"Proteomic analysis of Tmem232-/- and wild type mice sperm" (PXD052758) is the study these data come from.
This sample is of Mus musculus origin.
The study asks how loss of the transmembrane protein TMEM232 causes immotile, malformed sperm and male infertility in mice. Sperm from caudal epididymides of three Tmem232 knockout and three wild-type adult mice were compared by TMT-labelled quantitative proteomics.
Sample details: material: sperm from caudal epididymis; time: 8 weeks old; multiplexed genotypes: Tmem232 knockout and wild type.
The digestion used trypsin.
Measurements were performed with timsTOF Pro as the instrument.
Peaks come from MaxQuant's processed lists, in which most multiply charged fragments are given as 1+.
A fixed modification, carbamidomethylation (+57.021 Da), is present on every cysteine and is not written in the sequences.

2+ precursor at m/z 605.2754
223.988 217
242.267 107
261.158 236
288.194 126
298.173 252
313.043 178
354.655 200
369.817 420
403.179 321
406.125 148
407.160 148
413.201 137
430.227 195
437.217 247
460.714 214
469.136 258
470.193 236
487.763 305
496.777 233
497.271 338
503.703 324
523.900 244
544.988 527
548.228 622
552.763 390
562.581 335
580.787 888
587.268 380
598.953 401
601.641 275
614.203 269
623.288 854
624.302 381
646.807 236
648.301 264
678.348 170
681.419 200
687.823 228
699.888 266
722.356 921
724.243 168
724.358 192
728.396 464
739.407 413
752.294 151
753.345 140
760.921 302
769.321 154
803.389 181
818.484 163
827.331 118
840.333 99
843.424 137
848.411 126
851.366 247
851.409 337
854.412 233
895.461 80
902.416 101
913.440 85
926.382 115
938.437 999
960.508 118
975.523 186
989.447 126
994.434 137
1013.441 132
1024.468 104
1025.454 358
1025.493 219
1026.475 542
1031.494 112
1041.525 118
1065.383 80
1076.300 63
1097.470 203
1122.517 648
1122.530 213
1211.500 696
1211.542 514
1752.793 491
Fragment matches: y3 +FDR 437.22 | y4 +W 623.29 | y5 +V 722.36 | y6 +E 851.41 | y7 +S 938.44 | y8 +S 1025.45 | y9 +P 1122.52 | b6 587.27 | y7-18^2 460.71 | y9-18^2 552.76 | b5-18 470.19 | b8-18 902.42 | int. SSEV 403.18
Putative peptide: SPSSEVWFDR
Assignment confidence: secure
Formula: C54H76N14O18
Precursor mass error: -8.2 ppm
Explained intensity: 26%
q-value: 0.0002
Taxon: Mus musculus
Stretches of unproven order: F8-R10